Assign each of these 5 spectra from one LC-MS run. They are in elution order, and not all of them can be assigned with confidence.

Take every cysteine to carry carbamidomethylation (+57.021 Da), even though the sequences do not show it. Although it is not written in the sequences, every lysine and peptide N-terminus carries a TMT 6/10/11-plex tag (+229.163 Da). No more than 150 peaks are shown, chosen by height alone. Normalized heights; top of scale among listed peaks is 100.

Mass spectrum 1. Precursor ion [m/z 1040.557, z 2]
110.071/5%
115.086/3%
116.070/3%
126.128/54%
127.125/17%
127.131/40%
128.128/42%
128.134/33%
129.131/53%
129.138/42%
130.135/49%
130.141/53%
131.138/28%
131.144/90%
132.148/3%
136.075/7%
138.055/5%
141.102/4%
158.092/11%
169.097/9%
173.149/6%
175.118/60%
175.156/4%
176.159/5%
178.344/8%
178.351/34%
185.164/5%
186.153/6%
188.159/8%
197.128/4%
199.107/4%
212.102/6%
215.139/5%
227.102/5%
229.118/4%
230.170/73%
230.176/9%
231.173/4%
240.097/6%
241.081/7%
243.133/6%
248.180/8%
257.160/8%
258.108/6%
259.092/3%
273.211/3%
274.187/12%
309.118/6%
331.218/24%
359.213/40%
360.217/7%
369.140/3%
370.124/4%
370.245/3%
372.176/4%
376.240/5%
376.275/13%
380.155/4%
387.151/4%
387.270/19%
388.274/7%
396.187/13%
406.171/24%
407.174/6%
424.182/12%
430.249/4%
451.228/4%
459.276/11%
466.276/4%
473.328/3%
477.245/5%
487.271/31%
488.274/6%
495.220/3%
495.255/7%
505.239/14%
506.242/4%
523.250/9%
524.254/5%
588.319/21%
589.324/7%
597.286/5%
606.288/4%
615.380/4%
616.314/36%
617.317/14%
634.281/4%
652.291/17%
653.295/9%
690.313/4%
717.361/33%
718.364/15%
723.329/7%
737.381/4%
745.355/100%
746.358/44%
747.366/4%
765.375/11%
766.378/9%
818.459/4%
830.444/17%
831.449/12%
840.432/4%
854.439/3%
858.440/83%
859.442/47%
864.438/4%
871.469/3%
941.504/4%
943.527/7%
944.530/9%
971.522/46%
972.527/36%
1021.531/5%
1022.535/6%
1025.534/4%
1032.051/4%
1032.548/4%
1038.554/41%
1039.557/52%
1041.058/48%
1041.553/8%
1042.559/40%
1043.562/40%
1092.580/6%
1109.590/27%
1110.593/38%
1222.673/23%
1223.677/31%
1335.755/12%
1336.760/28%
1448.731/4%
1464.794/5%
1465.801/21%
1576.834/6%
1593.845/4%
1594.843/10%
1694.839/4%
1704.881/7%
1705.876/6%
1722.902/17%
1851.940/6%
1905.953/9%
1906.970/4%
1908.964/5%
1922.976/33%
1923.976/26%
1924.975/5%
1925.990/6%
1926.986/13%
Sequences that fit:
* EQEELLAPAD(-h2o)GTVELVR | moderate
* EQEELLAPADGT(-h2o)VELVR | very low
Protein match: Thymidine phosphorylase (TYMP, P19971)
Position in protein: 377-393
Precursor neutral mass: 2079.099 Da
Interpreted peaks (top candidate):
126.128 → tag reporter
127.125 → tag reporter
127.131 → tag reporter
128.128 → tag reporter
128.134 → tag reporter
129.131 → tag reporter
129.138 → tag reporter
130.135 → tag reporter
130.141 → tag reporter
131.138 → tag reporter
131.144 → tag reporter
132.148 → tag reporter M+1
141.102 → AP-CO internal
158.092 → y1-NH3
169.097 → AP internal
175.118 → y1
215.139 → EL-CO internal
229.118 → VE internal
230.170 → cleaved tag
231.173 → cleaved tag M+1
240.097 → QE-H2O internal
241.081 → EE-H2O internal
243.133 → EL internal
257.160 → y2-NH3
258.108 → QE internal
259.092 → EE internal
274.187 → y2
331.218 → a1
359.213 → b1
360.217 → b1 M+1
369.140 → QEE-H2O internal
370.245 → y3-NH3
372.176 → EEL internal
387.151 → QEE internal
387.270 → y3
388.274 → y3 M+1
424.182 → PAD(-h2o)GT internal
459.276 → a2
487.271 → b2
488.274 → b2 M+1
523.250 → PAD(-h2o)GTV internal
524.254 → PAD(-h2o)GTV internal M+1
588.319 → a3
589.324 → a3 M+1
615.380 → y5
616.314 → b3
617.317 → b3 M+1
717.361 → a4
718.364 → a4 M+1
745.355 → b4
746.358 → b4 M+1
747.366 → b4 M+2
830.444 → a5
831.449 → a5 M+1
840.432 → b5-H2O
858.440 → b5
859.442 → b5 M+1
941.504 → y9
943.527 → a6
971.522 → b6
972.527 → b6 M+1
1021.531 → y10-NH3
1022.535 → y10-NH3 M+1
1025.534 → b7-NH3
1032.051 → parent-NH3++
1032.548 → parent-NH3++ M+1
1038.554 → y10
1039.557 → y10 M+1
1042.559 → b7
1043.562 → b7 M+1
1109.590 → y11
1222.673 → y12
1223.677 → y12 M+1
1335.755 → y13
1464.794 → y14
1593.845 → y15
1704.881 → y16-NH3
1705.876 → y16-NH3 M+1

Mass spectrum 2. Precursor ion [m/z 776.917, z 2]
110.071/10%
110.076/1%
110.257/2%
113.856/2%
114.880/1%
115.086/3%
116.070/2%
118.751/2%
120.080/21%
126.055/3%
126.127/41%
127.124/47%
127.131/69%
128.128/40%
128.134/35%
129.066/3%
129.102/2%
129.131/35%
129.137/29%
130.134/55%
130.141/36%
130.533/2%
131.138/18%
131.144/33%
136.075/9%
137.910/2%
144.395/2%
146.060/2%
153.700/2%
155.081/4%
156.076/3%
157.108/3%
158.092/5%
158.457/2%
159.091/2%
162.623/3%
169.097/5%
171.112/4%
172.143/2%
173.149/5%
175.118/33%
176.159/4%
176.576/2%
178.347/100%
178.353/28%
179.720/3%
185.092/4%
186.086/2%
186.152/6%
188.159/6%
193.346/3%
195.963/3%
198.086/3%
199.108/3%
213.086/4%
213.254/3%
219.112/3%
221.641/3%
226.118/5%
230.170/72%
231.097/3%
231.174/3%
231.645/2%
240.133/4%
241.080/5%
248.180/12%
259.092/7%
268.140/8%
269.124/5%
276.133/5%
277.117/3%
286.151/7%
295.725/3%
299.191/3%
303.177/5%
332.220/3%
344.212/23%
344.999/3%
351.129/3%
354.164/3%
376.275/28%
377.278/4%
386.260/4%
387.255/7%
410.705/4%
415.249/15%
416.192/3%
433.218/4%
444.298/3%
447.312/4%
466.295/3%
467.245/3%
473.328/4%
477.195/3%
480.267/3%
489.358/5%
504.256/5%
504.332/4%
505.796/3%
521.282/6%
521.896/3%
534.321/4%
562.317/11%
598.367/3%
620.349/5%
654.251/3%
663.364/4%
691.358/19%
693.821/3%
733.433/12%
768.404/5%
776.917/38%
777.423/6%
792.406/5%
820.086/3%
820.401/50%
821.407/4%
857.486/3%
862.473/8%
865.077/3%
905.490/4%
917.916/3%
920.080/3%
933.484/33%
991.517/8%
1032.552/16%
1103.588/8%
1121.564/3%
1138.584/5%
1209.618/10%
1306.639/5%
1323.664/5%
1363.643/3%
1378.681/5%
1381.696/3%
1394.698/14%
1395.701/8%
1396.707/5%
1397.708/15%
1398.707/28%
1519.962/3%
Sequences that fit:
* NAFEELVAFQR | very high
Modified residues: only the fixed ones
Matched intensity: 63%
Precursor neutral mass: 1551.819 Da
Interpreted peaks:
120.080 → immonium F
126.127 → tag reporter
127.124 → tag reporter
127.131 → tag reporter
128.128 → tag reporter
128.134 → tag reporter
129.131 → tag reporter
129.137 → tag reporter
130.134 → tag reporter
130.141 → tag reporter
131.138 → tag reporter
131.144 → tag reporter
157.108 → y1-H2O
158.092 → y1-NH3
175.118 → y1
230.170 → cleaved tag
231.174 → cleaved tag M+1
286.151 → y2-NH3
303.177 → y2
344.212 → b1
387.255 → a2
415.249 → b2
433.218 → y3-NH3
477.195 → AFEE internal
504.256 → y4-NH3
521.282 → y4
534.321 → a3
562.317 → b3
620.349 → y5
663.364 → a4
691.358 → b4
733.433 → y6
768.404 → parent-NH3++
776.917 → parent++
777.423 → parent++ M+1
792.406 → a5
820.401 → b5
821.407 → b5 M+1
862.473 → y7
905.490 → a6
933.484 → b6
991.517 → y8
1032.552 → b7
1103.588 → b8
1121.564 → y9-NH3
1138.584 → y9
1209.618 → y10

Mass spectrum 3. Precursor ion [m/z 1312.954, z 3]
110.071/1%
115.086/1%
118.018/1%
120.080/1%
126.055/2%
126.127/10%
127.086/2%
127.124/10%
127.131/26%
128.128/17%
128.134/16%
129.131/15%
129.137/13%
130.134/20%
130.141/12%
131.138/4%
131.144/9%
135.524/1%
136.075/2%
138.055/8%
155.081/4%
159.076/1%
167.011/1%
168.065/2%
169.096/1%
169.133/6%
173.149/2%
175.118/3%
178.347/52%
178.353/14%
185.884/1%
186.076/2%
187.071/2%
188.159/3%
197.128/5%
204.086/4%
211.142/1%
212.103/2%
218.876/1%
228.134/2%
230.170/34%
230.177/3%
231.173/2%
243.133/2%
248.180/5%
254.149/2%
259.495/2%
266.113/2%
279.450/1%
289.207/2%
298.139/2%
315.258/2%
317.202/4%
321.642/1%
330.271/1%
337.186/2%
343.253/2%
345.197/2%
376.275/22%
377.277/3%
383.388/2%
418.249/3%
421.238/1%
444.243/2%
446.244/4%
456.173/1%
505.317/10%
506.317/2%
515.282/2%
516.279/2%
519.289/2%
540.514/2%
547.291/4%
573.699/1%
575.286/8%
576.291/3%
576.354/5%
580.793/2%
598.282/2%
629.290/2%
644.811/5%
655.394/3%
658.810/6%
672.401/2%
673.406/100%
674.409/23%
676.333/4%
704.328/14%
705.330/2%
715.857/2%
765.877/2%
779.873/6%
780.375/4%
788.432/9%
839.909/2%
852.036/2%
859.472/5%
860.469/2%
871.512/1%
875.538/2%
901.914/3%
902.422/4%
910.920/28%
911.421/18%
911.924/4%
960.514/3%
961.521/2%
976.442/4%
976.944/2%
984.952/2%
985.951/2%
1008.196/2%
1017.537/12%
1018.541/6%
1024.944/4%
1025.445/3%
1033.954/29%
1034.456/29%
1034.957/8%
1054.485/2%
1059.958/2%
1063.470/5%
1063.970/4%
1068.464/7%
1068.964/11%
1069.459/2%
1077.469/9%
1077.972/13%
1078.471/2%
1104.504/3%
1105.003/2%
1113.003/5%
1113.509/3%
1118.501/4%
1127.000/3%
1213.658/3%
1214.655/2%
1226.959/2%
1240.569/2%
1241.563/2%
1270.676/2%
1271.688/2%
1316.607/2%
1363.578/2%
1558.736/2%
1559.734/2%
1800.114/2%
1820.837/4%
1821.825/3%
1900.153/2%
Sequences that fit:
* SEEEPTREELEFDMDSVIN(deam)GEGPVGTADPAEK | low
* SEEEPTREELEFDMDSVINGEGPVGTADPAEK at M+1 | very low
Protein match: Transient receptor potential cation channel subfamily M member 4 (TRPM4, Q8TD43)
Position in protein: 713-744
Precursor neutral mass: 3935.840 Da
Interpreted peaks (top candidate):
120.080 → immonium F
126.127 → tag reporter
127.086 → GP-CO internal
127.124 → tag reporter
127.131 → tag reporter
128.128 → tag reporter
128.134 → tag reporter
129.131 → tag reporter
129.137 → tag reporter
130.134 → tag reporter
130.141 → tag reporter
131.138 → tag reporter
131.144 → tag reporter
155.081 → GP internal
159.076 → GT internal
169.096 → PA internal
169.133 → PV-CO internal
187.071 → GE internal
197.128 → PV internal
230.170 → cleaved tag
231.173 → cleaved tag M+1
243.133 → EL internal
254.149 → GPV internal
289.207 → a1
298.139 → PAE internal
317.202 → b1
376.275 → y1
377.277 → y1 M+1
418.249 → a2
446.244 → b2
505.317 → y2
506.317 → y2 M+1
547.291 → a3
575.286 → b3
576.291 → b3 M+1
576.354 → y3
655.394 → y4-H2O
658.810 → b9++
673.406 → y4
674.409 → y4 M+1
676.333 → a4
704.328 → b4
705.330 → b4 M+1
779.873 → b11++
780.375 → b11++ M+1
788.432 → y5
859.472 → y6
860.469 → y6 M+1
901.914 → b13-H2O++
902.422 → b6
910.920 → b13++
911.421 → b13++ M+1
911.924 → b13++ M+2
960.514 → y7
961.521 → y7 M+1
976.442 → b14++
976.944 → b14++ M+1
1017.537 → y8
1018.541 → y8 M+1
1024.944 → b15-H2O++
1025.445 → b15-H2O++ M+1
1033.954 → b15++
1034.456 → b15++ M+1
1034.957 → b15++ M+2
1068.464 → b16-H2O++
1068.964 → b16-NH3++
1069.459 → b16-NH3++ M+1
1077.469 → b16++
1077.972 → b16++ M+1
1078.471 → b16++ M+2
1127.000 → b17++
1213.658 → y10
1214.655 → y10 M+1
1270.676 → y11
1271.688 → y11 M+1
1316.607 → b9
1558.736 → b11
1559.734 → b11 M+1
1820.837 → b13
1821.825 → b13 M+1

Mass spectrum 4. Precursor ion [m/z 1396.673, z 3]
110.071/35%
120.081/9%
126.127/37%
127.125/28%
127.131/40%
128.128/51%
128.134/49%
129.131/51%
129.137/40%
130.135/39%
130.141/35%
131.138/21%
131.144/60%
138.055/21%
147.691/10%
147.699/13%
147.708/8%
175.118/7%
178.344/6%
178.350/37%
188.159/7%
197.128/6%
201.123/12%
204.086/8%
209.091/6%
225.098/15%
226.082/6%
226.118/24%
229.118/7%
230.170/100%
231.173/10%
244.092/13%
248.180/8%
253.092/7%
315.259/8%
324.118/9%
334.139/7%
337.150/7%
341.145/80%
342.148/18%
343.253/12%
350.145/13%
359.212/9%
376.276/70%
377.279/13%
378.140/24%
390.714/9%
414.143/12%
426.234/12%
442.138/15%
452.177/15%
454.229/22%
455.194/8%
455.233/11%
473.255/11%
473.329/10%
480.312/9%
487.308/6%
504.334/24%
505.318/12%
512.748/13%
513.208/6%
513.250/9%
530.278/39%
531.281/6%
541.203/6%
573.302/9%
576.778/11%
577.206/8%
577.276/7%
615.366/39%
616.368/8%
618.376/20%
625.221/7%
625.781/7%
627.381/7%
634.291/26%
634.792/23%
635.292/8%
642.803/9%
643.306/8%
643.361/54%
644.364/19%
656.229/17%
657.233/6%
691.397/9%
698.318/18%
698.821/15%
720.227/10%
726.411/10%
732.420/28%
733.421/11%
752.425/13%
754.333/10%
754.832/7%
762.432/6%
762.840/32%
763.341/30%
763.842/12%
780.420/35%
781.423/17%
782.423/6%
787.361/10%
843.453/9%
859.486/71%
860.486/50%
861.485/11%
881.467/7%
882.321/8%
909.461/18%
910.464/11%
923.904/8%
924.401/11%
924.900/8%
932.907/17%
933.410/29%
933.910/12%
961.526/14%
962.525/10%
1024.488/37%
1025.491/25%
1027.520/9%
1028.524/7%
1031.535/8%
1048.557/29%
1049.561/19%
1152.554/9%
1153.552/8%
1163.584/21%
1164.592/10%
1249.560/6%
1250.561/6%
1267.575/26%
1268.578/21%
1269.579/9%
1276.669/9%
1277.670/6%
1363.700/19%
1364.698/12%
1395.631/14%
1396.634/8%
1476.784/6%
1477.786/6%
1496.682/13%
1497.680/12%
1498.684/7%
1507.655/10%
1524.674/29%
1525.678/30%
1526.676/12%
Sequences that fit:
* ENGIHEDQDQEPQDLFADATVELSLDSTQNNQK at M+1 | very high
Modified residues: only the fixed ones
Matched intensity: 76%
Protein match: Sorting nexin-1 (Snx1, Q9WV80)
Position in protein: 74-106
Precursor neutral mass: 4186.997 Da (M+1 peak)
Interpreted peaks:
110.071 → immonium H
120.081 → immonium F
126.127 → tag reporter
127.125 → tag reporter
127.131 → tag reporter
128.128 → tag reporter
128.134 → tag reporter
129.131 → tag reporter
129.137 → tag reporter
130.135 → tag reporter
130.141 → tag reporter
131.138 → tag reporter
131.144 → tag reporter
201.123 → TV internal
226.118 → PQ internal
229.118 → DL internal
230.170 → cleaved tag
231.173 → cleaved tag M+1
244.092 → DQ internal
334.139 → FAD internal
341.145 → PQD internal
342.148 → PQD internal M+1
359.212 → b1
376.276 → y1
377.279 → y1 M+1
390.714 → b5++
454.229 → PQDL internal
455.233 → PQDL internal M+1
473.255 → b2
487.308 → y2-NH3
504.334 → y2
512.748 → b7++
513.250 → b7++ M+1
530.278 → b3
531.281 → b3 M+1
576.778 → b8++
577.276 → b8++ M+1
615.366 → a4
616.368 → a4 M+1
618.376 → y3
625.781 → b9-NH3++
634.291 → b9++
634.792 → b9++ M+1
635.292 → b9++ M+2
643.361 → b4
644.364 → b4 M+1
698.318 → b10++
698.821 → b10++ M+1
732.420 → y4
733.421 → y4 M+1
752.425 → a5
754.333 → b11-NH3++
754.832 → b11-NH3++ M+1
762.840 → b11++
763.341 → b11++ M+1
763.842 → b11++ M+2
780.420 → b5
781.423 → b5 M+1
782.423 → b5 M+2
843.453 → y5-NH3
881.467 → a6
909.461 → b6
910.464 → b6 M+1
923.904 → b14-H2O++
924.401 → b14-NH3++
924.900 → b14-NH3++ M+1
932.907 → b14++
933.410 → b14++ M+1
933.910 → b14++ M+2
961.526 → y6
962.525 → y6 M+1
1024.488 → b7
1025.491 → b7 M+1
1031.535 → y7-NH3
1048.557 → y7
1049.561 → y7 M+1
1152.554 → b8
1153.552 → b8 M+1
1163.584 → y8
1164.592 → y8 M+1
1249.560 → b9-H2O
1250.561 → b9-H2O M+1
1267.575 → b9
1268.578 → b9 M+1
1269.579 → b9 M+2
1276.669 → y9
1277.670 → y9 M+1
1363.700 → y10
1364.698 → y10 M+1
1476.784 → y11
1477.786 → y11 M+1
1496.682 → a11
1497.680 → a11 M+1
1498.684 → a11 M+2
1507.655 → b11-NH3
1524.674 → b11
1525.678 → b11 M+1
1526.676 → b11 M+2

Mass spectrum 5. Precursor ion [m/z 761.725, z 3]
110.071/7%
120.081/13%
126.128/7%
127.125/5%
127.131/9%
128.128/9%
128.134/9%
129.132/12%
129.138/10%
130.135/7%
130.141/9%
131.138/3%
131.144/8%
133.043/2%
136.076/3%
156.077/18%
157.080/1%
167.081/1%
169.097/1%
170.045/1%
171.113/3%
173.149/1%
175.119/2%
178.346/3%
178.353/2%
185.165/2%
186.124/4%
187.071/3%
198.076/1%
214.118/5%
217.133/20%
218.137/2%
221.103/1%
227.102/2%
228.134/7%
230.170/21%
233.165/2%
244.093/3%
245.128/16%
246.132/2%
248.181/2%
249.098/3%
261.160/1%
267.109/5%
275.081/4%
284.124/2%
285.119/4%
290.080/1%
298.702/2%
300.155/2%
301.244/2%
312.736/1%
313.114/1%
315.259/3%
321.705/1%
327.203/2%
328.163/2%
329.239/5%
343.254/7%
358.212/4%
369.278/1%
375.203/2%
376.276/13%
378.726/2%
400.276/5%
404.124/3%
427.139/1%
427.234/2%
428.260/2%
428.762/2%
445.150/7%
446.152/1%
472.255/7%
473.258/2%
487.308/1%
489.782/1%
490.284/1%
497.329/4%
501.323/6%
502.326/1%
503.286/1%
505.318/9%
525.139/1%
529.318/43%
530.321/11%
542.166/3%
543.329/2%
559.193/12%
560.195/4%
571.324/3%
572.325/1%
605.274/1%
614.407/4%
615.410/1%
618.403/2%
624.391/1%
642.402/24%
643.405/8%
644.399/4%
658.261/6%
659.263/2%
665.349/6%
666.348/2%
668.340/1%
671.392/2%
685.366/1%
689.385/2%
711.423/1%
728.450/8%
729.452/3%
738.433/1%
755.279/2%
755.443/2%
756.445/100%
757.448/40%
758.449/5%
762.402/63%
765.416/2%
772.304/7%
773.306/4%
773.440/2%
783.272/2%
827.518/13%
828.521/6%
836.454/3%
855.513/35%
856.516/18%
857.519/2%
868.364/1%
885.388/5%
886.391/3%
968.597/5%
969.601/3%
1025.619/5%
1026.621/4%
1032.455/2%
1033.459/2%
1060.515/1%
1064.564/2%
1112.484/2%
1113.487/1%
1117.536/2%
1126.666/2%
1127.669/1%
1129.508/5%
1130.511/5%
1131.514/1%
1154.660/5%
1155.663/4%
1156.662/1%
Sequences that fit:
* LGEINVIGEPFLNVNCEH | very high
Modified residues: only the fixed ones
Matched intensity: 80%
Protein match: DNA replication licensing factor MCM4 (MCM4, P33991)
Position in protein: 197-214
Precursor neutral mass: 2282.153 Da
Interpreted peaks:
110.071 → immonium H
120.081 → immonium F
126.128 → tag reporter
127.125 → tag reporter
127.131 → tag reporter
128.128 → tag reporter
128.134 → tag reporter
129.132 → tag reporter
129.138 → tag reporter
130.135 → tag reporter
130.141 → tag reporter
131.138 → tag reporter
131.144 → tag reporter
133.043 → immonium C(cam)
156.077 → y1
157.080 → y1 M+1
171.113 → IG internal
186.124 → NV-CO internal
187.071 → GE internal
214.118 → NV internal
217.133 → PF-CO internal
218.137 → PF-CO internal M+1
227.102 → EP internal
228.134 → IN internal
230.170 → cleaved tag
233.165 → FL-CO internal
245.128 → PF internal
246.132 → PF internal M+1
261.160 → FL internal
267.109 → y2-H2O
275.081 → NC internal
284.124 → GEP internal
285.119 → y2
290.080 → CE internal
300.155 → GEI internal
315.259 → a1
327.203 → INV internal
328.163 → NVN internal
343.254 → b1
358.212 → PFL internal
375.203 → FLN internal
400.276 → b2
404.124 → NCE internal
427.139 → y3-H2O
445.150 → y3
446.152 → y3 M+1
472.255 → PFLN internal
473.258 → PFLN internal M+1
501.323 → a3
502.326 → a3 M+1
529.318 → b3
530.321 → b3 M+1
542.166 → y4-NH3
559.193 → y4
560.195 → y4 M+1
571.324 → PFLNV internal
572.325 → PFLNV internal M+1
614.407 → a4
615.410 → a4 M+1
624.391 → b4-H2O
642.402 → b4
643.405 → b4 M+1
658.261 → y5
659.263 → y5 M+1
685.366 → PFLNVN internal
728.450 → a5
729.452 → a5 M+1
738.433 → b5-H2O
755.279 → y6-NH3
756.445 → b5
757.448 → b5 M+1
758.449 → b5 M+2
772.304 → y6
773.306 → y6 M+1
827.518 → a6
828.521 → a6 M+1
855.513 → b6
856.516 → b6 M+1
857.519 → b6 M+2
868.364 → y7-NH3
885.388 → y7
886.391 → y7 M+1
968.597 → b7
969.601 → b7 M+1
1025.619 → b8
1026.621 → b8 M+1
1032.455 → y8
1033.459 → y8 M+1
1112.484 → y9-NH3
1113.487 → y9-NH3 M+1
1126.666 → a9
1127.669 → a9 M+1
1129.508 → y9
1130.511 → y9 M+1
1131.514 → y9 M+2
1154.660 → b9
1155.663 → b9 M+1
1156.662 → b9 M+2

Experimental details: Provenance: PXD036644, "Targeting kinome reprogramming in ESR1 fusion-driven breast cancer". The study's record names Homo sapiens and Mus musculus. Sample details: material: patient-derived xenograft tumor; clinical group: ER-positive breast cancer; fraction: 05. Proteolysis was carried out with trypsin. Fragmentation was carried out by HCD, with LTQ Orbitrap as the instrument.